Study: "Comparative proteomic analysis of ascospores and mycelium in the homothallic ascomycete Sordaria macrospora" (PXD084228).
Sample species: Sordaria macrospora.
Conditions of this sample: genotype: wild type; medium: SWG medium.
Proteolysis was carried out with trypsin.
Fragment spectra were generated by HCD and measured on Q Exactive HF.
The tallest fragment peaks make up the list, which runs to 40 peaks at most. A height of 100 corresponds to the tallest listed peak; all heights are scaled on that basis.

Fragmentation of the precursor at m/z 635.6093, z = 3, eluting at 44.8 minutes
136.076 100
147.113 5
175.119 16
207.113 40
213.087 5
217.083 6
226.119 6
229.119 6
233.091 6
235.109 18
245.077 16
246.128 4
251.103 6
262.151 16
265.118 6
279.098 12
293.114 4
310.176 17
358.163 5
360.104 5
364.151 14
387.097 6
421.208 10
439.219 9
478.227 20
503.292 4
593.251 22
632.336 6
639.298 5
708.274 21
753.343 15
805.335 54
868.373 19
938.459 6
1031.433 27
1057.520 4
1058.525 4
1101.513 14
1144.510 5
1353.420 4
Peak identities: 147.113 y1 +K, 310.176 y2 +Y, 439.219 y3 +E, 639.298 y5 +AE, 753.343 y6 +N, 868.373 y7 +D, 1031.433 y8 +Y, 1144.510 y9 +L, 421.208 y3-H2O, 226.119 b3-H2O, 136.076 immonium Y
Likeliest peptide: GSVEDC[+57.0215]LLYDNAEEYK 0.90
Modified residues: carbamidomethylation on C6
Formula: C81H121N19O32S
Precursor error: -4.5 ppm
Matched intensity: 38%
Bond coverage: 8 of 15
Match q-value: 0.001
Protein match: Rieske domain-containing protein (SMACR_07575, A0A8S8ZZE5)
Protein positions: 384-399
Order not shown by the fragments: G1-L7, A12-E13